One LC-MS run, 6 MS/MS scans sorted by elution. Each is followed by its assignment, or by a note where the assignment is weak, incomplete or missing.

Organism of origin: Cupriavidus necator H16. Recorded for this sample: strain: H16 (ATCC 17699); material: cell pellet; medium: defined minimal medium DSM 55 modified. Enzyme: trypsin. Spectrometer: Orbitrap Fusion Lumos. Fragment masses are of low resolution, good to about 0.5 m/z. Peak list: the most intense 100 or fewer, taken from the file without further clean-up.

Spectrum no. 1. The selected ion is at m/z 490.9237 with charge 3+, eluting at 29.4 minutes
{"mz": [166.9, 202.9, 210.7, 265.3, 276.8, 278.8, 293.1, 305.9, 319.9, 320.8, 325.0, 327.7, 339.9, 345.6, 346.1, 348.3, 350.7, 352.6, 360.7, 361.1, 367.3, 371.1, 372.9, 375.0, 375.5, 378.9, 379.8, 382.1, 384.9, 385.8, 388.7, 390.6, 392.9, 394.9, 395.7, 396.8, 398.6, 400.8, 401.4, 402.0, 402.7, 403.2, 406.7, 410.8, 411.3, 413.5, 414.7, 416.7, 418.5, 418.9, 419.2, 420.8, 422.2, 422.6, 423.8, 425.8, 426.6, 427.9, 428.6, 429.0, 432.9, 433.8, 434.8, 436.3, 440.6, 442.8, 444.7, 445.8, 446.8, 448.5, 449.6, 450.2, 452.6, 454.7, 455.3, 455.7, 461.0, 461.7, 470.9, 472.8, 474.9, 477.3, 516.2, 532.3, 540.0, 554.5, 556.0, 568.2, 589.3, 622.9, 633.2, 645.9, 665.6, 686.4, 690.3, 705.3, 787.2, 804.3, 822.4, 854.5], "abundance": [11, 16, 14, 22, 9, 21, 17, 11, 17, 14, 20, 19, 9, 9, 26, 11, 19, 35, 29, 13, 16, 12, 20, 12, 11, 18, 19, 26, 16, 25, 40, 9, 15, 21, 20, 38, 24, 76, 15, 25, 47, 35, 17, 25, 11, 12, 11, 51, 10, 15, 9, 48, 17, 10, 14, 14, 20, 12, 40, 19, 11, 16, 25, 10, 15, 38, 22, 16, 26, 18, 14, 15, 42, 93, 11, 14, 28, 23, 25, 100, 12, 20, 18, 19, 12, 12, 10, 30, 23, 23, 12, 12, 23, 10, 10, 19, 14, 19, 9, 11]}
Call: (pyro)-QAAKDAVNTGADKAK (45%)
Annotation: 346.1 [y3], 532.3 [y5], 589.3 [y6], 690.3 [y7], 345.6 [y7++], 804.3 [y8], 402.7 [y8++], 452.6 [y9++], 382.1 [b4], 568.2 [b6]

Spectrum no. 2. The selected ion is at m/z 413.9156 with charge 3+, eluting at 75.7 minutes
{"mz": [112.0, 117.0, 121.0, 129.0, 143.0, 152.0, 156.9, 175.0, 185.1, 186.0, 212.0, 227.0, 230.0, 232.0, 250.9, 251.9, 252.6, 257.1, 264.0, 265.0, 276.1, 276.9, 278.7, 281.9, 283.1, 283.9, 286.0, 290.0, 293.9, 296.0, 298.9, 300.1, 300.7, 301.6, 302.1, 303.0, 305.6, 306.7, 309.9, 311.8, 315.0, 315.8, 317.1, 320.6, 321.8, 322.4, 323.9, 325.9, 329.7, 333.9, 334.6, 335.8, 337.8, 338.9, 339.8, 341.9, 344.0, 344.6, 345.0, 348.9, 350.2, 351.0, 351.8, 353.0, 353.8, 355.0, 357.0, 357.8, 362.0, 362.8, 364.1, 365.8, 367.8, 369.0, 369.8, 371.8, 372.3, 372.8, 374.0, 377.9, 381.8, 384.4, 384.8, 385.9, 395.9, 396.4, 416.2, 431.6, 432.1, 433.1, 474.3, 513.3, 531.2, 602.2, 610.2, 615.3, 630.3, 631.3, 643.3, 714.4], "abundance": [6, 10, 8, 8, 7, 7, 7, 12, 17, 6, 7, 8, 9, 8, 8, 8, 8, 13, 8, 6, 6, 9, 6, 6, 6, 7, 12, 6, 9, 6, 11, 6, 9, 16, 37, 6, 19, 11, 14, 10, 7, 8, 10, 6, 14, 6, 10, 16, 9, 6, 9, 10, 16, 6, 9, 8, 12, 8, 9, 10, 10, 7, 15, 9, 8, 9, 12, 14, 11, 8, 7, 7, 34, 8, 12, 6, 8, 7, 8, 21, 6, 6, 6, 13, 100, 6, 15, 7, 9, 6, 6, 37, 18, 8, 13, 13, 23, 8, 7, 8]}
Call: AGFRVVPPAVAR (98%)
Annotation: 175.0 [y1], 416.2 [y4], 513.3 [y5], 610.2 [y6], 305.6 [y6++], 129.0 [b2], 276.1 [b3], 432.1 [b4], 531.2 [b5], 630.3 [b6], 315.8 [b6++], 364.1 [b7++], 631.3 [b6 isotope]

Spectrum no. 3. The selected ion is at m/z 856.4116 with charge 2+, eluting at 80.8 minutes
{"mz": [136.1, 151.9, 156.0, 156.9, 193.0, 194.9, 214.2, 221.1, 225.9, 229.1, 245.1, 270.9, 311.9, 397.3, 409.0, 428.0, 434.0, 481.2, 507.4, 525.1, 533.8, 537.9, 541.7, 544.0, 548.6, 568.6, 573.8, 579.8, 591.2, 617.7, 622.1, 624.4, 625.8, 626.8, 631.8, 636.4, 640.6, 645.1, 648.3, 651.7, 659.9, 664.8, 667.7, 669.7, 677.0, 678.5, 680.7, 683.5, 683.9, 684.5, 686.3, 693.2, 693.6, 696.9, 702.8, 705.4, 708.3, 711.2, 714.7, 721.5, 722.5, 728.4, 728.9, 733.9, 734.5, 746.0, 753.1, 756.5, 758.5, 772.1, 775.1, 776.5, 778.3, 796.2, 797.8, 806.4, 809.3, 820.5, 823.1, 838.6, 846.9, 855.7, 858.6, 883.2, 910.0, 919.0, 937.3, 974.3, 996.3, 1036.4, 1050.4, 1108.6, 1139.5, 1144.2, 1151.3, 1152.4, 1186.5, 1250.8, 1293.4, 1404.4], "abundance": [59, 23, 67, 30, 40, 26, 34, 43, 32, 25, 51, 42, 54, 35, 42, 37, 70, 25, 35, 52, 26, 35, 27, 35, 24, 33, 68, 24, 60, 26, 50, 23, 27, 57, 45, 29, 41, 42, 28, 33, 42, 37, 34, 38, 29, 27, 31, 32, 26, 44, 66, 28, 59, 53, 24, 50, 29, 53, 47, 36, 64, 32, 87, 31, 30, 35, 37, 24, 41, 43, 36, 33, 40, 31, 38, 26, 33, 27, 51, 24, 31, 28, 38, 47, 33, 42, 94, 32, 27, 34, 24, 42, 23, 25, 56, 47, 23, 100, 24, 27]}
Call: SSGETVTINAAYVDER (30%)
Annotation: 823.1 [y7], 937.3 [y8], 1050.4 [y9], 1151.3 [y10], 625.8 [y11++], 775.1 [b8], 1293.4 [b13], 136.1 [immonium Y], 1152.4 [y10 isotope]

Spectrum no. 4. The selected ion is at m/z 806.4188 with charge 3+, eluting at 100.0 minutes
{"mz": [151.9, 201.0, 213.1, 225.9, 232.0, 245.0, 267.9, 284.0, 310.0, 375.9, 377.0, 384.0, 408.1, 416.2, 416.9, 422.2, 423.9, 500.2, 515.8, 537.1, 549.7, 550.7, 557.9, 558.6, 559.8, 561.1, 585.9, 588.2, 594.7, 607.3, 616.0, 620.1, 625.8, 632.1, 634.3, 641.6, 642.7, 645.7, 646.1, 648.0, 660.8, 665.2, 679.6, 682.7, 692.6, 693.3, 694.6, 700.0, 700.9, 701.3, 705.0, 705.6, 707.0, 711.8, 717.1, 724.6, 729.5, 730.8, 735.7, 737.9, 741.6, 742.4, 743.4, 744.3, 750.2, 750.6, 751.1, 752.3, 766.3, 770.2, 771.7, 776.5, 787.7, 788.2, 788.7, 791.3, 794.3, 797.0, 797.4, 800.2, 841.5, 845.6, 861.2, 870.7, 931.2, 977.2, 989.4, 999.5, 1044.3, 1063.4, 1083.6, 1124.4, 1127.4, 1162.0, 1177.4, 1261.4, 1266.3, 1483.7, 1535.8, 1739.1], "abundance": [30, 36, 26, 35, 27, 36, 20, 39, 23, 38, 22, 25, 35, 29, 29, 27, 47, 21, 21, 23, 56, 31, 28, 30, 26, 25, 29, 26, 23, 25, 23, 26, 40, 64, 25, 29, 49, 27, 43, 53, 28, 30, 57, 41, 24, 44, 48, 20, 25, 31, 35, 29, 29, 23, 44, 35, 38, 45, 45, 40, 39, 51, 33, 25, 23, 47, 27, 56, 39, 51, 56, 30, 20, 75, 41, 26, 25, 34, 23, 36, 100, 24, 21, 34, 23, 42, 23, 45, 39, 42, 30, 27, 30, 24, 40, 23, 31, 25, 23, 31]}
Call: ALPPTGLAVGGAGAPDASGAPDSAQLR (25%)
Annotation: 416.2 [y3], 642.7 [y13++], 707.0 [y15++], 1483.7 [y16], 742.4 [y16++], 616.0 [b15++], 752.3 [b18++], 700.0 [b17-H2O++], 537.1 [y11++ or b6]

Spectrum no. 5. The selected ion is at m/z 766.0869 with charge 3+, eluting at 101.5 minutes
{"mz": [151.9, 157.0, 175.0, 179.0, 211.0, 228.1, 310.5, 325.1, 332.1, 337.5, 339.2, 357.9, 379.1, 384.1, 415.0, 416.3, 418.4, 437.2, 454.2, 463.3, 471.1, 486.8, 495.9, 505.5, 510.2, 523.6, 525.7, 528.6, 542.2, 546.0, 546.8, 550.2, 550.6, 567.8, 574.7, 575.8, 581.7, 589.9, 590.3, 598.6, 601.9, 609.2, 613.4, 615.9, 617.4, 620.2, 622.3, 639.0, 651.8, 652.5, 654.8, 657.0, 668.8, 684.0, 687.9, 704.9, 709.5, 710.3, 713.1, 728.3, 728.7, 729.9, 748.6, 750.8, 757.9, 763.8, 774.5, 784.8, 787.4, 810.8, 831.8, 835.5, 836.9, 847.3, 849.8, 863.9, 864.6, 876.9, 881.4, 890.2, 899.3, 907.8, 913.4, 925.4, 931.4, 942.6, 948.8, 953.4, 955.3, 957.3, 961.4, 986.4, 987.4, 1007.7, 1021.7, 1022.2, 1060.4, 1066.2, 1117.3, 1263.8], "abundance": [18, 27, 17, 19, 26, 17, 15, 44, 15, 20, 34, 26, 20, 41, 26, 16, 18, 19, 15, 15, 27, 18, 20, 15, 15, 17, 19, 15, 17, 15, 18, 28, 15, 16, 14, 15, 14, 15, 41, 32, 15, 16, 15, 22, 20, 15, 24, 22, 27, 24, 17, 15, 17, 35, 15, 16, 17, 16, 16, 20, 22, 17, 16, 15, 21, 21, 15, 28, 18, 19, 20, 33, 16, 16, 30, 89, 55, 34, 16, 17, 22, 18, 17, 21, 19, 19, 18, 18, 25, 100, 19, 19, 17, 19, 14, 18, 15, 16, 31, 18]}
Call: VGVQSVGTLPDSRAPLVLAM(ox)NR (70%)
Annotation: 175.0 [y1], 620.2 [y5], 622.3 [y11++], 784.8 [y14++], 835.5 [y15++], 863.9 [y16++], 913.4 [y17++], 957.3 [y18++], 384.1 [b4], 471.1 [b5], 684.0 [b14++], 228.1 [a3], 157.0 [b2 or y1-H2O], 728.3 [b8 or y13++]

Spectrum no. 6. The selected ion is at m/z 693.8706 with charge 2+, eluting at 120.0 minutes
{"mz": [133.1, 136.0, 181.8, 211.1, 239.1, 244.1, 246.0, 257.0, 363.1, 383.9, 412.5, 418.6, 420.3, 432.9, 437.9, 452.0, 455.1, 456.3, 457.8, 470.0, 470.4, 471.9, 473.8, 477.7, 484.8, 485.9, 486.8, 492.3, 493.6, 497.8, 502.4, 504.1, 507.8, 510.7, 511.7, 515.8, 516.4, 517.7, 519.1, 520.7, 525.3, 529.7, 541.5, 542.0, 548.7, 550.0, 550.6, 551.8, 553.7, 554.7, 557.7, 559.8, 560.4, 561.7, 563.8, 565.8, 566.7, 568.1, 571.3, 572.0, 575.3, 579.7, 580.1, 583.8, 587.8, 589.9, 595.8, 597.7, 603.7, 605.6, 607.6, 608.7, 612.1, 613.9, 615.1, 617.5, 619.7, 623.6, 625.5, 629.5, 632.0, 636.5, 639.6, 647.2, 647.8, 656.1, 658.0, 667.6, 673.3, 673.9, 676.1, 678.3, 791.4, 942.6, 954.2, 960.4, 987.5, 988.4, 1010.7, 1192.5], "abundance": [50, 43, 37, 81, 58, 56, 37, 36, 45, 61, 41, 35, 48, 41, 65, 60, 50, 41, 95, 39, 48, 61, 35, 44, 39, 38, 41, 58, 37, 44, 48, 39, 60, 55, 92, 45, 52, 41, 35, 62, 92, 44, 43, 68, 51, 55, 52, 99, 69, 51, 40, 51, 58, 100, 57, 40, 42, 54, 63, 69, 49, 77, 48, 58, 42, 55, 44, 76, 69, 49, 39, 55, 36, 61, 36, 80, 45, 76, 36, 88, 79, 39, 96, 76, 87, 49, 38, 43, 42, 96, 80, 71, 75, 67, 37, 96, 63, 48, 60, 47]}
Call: no confident match